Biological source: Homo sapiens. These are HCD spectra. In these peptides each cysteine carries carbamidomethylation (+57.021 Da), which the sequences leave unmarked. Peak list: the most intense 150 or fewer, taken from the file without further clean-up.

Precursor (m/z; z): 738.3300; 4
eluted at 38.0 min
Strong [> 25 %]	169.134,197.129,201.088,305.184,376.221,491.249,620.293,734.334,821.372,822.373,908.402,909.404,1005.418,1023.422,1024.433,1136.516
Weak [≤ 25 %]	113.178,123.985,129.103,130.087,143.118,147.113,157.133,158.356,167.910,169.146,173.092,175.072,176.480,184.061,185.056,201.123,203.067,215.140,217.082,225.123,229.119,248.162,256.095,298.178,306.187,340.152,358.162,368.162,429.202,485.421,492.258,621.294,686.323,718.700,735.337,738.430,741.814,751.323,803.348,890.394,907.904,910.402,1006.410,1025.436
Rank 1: PVTMQESHTESESGLAELDSSNEDAGTK isolated at M+1
Probability: 90%
PTMs: none
Matched intensity: 90%
Backbone bonds with an ion: 14 of 27
Source protein: Protein phosphatase 1B (PPM1B, O75688)
Measured neutral mass: 2949.291 Da (M+1 peak)
Order taken from the database: P1-V2, M4-E6, S7-E17
Fragment annotation: 129.103 is y1-H2O+ | 130.087 is y1-NH3+ | 147.113 is y1+ | 169.134 is a2+ | 173.092 is internal AE-CO | 175.072 is internal SS | 185.056 is internal DS-H2O | 197.129 is b2+ | 201.088 is internal AE | 201.123 is internal VT | 203.067 is internal DS | 217.082 is internal ES | 229.119 is internal LD | 248.162 is y2+ | 298.178 is b3+ | 305.184 is y3+ | 306.187 is y3+ M+1 | 340.152 is internal ELD-H2O | 358.162 is internal ELD | 376.221 is y4+ | 429.202 is internal AELD | 491.249 is y5+ | 620.293 is y6+ | 621.294 is y6+ M+1 | 686.323 is b6+ | 734.334 is y7+ | 735.337 is y7+ M+1 | 741.814 is b14-H2O++ | 803.348 is y8-H2O+ | 821.372 is y8+ | 822.373 is y8+ M+1 | 890.394 is y9-H2O+ | 908.402 is y9+ | 909.404 is y9+ M+1 | 910.402 is y9+ M+2 | 1005.418 is y10-H2O+ | 1023.422 is y10+ | 1024.433 is y10+ M+1 | 1025.436 is y10+ M+2 | 1136.516 is y11+